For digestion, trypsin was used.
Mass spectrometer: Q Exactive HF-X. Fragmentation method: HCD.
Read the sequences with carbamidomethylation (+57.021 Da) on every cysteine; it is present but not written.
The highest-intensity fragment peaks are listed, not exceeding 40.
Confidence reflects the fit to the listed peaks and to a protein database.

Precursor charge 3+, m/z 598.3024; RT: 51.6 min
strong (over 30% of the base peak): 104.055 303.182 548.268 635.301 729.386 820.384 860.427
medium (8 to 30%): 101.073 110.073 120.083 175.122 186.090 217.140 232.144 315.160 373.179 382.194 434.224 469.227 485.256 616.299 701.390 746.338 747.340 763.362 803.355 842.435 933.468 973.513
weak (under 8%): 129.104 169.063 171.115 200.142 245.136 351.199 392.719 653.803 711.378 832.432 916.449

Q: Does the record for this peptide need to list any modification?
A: None to report.

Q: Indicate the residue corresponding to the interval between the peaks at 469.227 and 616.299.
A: The distance between the peaks is 147.072, which fits the residue mass of phenylalanine (F), 147.068.

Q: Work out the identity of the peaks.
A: 175.12 y1, 232.14 y2, 303.18 y3, 434.22 y4, 548.27 y5, 635.30 y6, 763.36 y7, 820.38 y8, 933.47 y9, 245.14 b2, 382.19 b3, 469.23 b4, 616.30 b5, 729.39 b6, 860.43 b7, 973.51 b8, 746.34 y7-NH3, 373.18 y7-H2O(2+), 803.36 y8-NH3, 916.45 y9-NH3, 711.38 b6-H2O, 217.14 a2, 701.39 a6, 832.43 a7, 171.12 int LG, 186.09 int GQ, 485.26 int IHSF, 101.07 imm(Q), 104.06 imm(M), 110.07 imm(H), 120.08 imm(F)

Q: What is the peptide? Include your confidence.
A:
- MIHSFLMLGQSNMAGR (99%)

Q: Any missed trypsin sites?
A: It has none.

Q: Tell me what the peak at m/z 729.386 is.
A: The peak at m/z 729.386 belongs to b6, i.e. the first 6 residues (MIHSFL), charge 1+.

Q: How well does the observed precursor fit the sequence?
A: Calculation gives m/z 598.2934, hence an error of +15.1 ppm.

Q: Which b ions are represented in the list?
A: b2, b3, b4, b5, b6, b7 and b8.